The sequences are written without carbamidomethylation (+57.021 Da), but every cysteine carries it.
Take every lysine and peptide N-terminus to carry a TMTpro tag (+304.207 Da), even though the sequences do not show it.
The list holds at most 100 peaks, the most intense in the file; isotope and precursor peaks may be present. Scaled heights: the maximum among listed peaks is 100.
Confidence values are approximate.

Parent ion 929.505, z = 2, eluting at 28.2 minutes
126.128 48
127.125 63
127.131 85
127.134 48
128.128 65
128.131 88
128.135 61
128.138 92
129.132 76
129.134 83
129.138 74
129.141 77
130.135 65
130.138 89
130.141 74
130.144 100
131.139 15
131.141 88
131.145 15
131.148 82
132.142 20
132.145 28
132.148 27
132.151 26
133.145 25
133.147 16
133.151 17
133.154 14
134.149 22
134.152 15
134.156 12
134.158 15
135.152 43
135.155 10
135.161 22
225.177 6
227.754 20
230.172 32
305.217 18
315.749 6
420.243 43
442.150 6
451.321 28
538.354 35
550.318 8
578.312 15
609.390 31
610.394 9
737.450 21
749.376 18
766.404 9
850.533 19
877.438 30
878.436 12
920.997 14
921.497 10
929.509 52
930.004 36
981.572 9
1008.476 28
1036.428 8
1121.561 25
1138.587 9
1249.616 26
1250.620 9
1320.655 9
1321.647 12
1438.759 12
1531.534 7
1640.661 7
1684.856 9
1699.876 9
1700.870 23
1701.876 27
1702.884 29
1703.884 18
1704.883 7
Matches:
* DGTGNQMLQASK, probability 99%
Monoisotopic mass: 1856.9911 Da | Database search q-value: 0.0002 | Protein match: Isoform 4 of Intermembrane lipid transfer protein VPS13A (VPS13A, Q96RL7-4) | Residues: 3055-3066 | Order not shown by the fragments: G2-T3, G4-N5
Assigned peaks: 126.13 [tag reporter]; 127.13 [tag reporter]; 127.13 [tag reporter]; 127.13 [tag reporter]; 128.13 [tag reporter]; 128.13 [tag reporter]; 128.14 [tag reporter]; 128.14 [tag reporter]; 129.13 [tag reporter]; 129.13 [tag reporter]; 129.14 [tag reporter]; 129.14 [tag reporter]; 130.14 [tag reporter]; 130.14 [tag reporter]; 130.14 [tag reporter]; 130.14 [tag reporter]; 131.14 [tag reporter]; 131.14 [tag reporter]; 131.15 [tag reporter]; 131.15 [tag reporter]; 132.14 [tag reporter]; 132.15 [tag reporter]; 132.15 [tag reporter]; 132.15 [tag reporter]; 133.15 [tag reporter]; 133.15 [tag reporter]; 133.15 [tag reporter]; 133.15 [tag reporter]; 134.15 [tag reporter]; 134.15 [tag reporter]; 134.16 [tag reporter]; 134.16 [tag reporter]; 135.15 [tag reporter]; 135.16 [tag reporter]; 135.16 [tag reporter]; 305.22 [whole tag]; 420.24 [b1]; 451.32 [y1]; 538.35 [y2]; 550.32 [a3]; 578.31 [b3]; 609.39 [y3]; 610.39 [y3+i]; 737.45 [y4]; 749.38 [b5]; 850.53 [y5]; 877.44 [b6]; 878.44 [b6+i]; 921.00 [precursor-NH3^2]; 921.50 [precursor-NH3^2+i]; 929.51 [precursor^2]; 930.00 [precursor^2+i]; 981.57 [y6]; 1008.48 [b7]; 1121.56 [b8]; 1249.62 [b9]; 1250.62 [b9+i]; 1320.66 [b10]; 1321.65 [b10+i]; 1438.76 [y11]

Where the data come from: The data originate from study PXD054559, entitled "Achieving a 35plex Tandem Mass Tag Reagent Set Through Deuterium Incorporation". Biological source: Homo sapiens. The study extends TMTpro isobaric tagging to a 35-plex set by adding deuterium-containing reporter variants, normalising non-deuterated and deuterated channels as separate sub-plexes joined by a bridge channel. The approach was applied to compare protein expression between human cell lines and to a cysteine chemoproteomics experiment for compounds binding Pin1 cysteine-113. The sample: material: cells. The sample was digested using trypsin. Fragmentation type: HCD.